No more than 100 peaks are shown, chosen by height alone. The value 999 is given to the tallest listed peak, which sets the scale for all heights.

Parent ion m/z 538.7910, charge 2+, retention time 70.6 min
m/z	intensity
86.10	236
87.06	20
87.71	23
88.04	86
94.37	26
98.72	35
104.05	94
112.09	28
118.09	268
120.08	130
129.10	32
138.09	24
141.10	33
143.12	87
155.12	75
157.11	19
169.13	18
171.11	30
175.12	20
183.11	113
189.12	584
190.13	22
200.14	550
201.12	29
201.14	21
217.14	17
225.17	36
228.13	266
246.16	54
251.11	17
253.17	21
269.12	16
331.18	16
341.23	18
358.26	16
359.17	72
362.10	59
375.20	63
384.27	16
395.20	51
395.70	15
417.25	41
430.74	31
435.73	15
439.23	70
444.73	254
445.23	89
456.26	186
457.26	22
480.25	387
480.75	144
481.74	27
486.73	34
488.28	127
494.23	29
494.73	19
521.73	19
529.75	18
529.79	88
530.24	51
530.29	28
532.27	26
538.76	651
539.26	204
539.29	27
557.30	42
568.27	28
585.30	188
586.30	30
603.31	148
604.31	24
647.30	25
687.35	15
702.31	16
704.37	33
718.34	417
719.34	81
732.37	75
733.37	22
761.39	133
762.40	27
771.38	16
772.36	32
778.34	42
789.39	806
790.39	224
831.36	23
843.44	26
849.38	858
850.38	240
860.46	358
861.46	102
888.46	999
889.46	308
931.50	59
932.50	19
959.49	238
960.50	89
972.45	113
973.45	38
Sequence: RLADEFGVAV
Match confidence: very strong
PTMs: none
Elemental formula: C48H77N13O15
Calculated mass: 1075.5662 Da
Share of listed intensity explained: 61%
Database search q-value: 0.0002
Protein: DNA repair protein RAD51 homolog 1 (RAD51, Q06609)
Species: Homo sapiens
Observed mass: 1075.567 Da
Order taken from the database: R1-A3
Fragment annotation: 86.10 [L/I immonium], 88.04 [D immonium], 112.09 [R-NH3 immonium], 118.09 [y1], 120.08 [F immonium], 171.11 [y2-H2O], 189.12 [y2], 190.13 [y2 iso1], 253.17 [b2-NH3], 341.23 [b3], 395.20 [b7++], 395.70 [b7++ iso1], 435.73 [b8-H2O++], 439.23 [b4-NH3], 444.73 [b8++], 445.23 [b8++ iso1], 456.26 [b4], 457.26 [b4 iso1], 480.25 [b9++], 480.75 [b9++ iso1], 529.79 [precursor-H2O++], 530.29 [precursor-H2O++ iso1], 557.30 [a5], 568.27 [b5-NH3], 585.30 [b5], 586.30 [b5 iso1], 603.31 [y6-H2O], 604.31 [y6-H2O iso1], 704.37 [a6], 718.34 [y7-H2O], 719.34 [y7-H2O iso1], 732.37 [b6], 733.37 [b6 iso1], 761.39 [a7], 762.40 [a7 iso1], 771.38 [b7-H2O], 772.36 [b7-NH3], 789.39 [b7], 790.39 [b7 iso1], 860.46 [a8], 861.46 [a8 iso1], 888.46 [b8], 889.46 [b8 iso1], 931.50 [a9], 932.50 [a9 iso1], 959.49 [b9], 960.50 [b9 iso1]
Another precursor seems to contribute: NLMDDIERA, charge 2, m/z 538.76; its peaks: 228.13 [b2], 246.16 [y2], 359.17 [b3], 375.20 [y3], 488.28 [y4], 702.31 [b6], 849.38 [y7]

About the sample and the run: Sample from Homo sapiens. Sample details: run type: fraction series; strain: SK-N-MC expressing HLA-A*02:01; material: cells; health: Ewing sarcoma; treatment: interferon gamma; dose: 100 IU/mL; time: 24 h; extract: HLA class I peptides (bb7.2 immunoprecipitation); fraction: 2. No protease digestion was performed before the peptides were measured. Acquired on Orbitrap Fusion with HCD.